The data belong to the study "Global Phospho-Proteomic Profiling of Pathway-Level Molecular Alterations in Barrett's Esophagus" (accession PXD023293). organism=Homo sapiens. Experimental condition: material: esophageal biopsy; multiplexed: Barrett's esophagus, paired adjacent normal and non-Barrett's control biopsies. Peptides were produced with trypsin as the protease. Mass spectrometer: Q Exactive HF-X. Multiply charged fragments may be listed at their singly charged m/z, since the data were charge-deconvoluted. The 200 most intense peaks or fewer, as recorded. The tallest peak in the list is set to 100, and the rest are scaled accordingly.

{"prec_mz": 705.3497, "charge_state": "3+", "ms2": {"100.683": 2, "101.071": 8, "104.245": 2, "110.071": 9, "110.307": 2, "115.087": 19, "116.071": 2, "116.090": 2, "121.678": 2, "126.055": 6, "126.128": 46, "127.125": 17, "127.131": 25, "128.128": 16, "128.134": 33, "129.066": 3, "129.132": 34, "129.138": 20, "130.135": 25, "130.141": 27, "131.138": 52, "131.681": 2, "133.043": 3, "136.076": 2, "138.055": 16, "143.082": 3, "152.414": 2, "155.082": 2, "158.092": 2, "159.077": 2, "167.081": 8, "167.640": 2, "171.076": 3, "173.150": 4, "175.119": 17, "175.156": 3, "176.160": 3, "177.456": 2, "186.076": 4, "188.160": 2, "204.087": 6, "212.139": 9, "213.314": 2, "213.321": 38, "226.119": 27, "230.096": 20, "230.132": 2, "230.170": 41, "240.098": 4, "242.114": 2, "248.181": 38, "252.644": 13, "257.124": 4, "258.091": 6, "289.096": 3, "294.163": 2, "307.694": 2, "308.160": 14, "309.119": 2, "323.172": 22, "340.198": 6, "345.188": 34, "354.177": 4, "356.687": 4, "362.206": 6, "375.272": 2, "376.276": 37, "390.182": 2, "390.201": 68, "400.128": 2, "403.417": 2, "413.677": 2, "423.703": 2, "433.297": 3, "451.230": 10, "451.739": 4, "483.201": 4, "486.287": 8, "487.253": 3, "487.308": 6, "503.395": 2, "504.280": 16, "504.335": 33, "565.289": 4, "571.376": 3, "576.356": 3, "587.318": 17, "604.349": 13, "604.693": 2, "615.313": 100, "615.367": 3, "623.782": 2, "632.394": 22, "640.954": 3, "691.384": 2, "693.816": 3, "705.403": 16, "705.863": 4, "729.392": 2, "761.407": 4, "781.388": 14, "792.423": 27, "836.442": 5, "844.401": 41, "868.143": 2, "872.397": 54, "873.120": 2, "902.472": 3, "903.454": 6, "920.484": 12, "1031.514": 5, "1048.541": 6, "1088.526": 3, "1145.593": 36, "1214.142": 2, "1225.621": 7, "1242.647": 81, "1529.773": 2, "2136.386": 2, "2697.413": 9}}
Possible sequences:
  [TMT6plex]-C[Carbamidomethyl]PQPC[Carbamidomethyl]PPQQC[Carbamidomethyl]QQK[TMT6plex]	99%
Modified residues: a TMT 6/10/11-plex tag on the N-terminus, carbamidomethylation on C1, carbamidomethylation on C5, carbamidomethylation on C10 and a TMT 6/10/11-plex tag on K13; Chemical formula: C82[13C]8H146N24[15N]2O26S3; Calculated mass: 2113.0273 Da; Error: -0.0 ppm; Bonds covered: 11 of 12; Precursor neutral mass: 2113.027 Da; Stretches of unproven order: P4-C5
Labelled peaks: 376.28 y1, 504.34 y2, 632.39 y3, 792.42 y4, 920.48 y5, 1048.54 y6, 1145.59 y7, 1242.65 y8, 390.20 b1, 487.25 b2, 615.31 b3, 872.40 b5, 487.31 y2-NH3, 615.37 y3-NH3, 903.45 y5-NH3, 1031.51 y6-NH3, 1225.62 y8-NH3, 362.21 a1, 587.32 a3, 844.40 a5, 226.12 int. PQ, 230.10 int. PC[Carbamidomethyl]-CO, 257.12 int. QQ, 258.09 int. PC[Carbamidomethyl], 289.10 int. QC[Carbamidomethyl], 323.17 int. PQP, 354.18 int. PQQ, 451.23 int. PPQQ, 483.20 int. PQPC[Carbamidomethyl], 101.07 Q immonium, 133.04 C(cam) immonium, 230.17 cleaved tag, 126.13 reporter, 127.13 reporter, 127.13 reporter, 128.13 reporter, 128.13 reporter, 129.13 reporter, 129.14 reporter, 130.14 reporter, 130.14 reporter, 131.14 reporter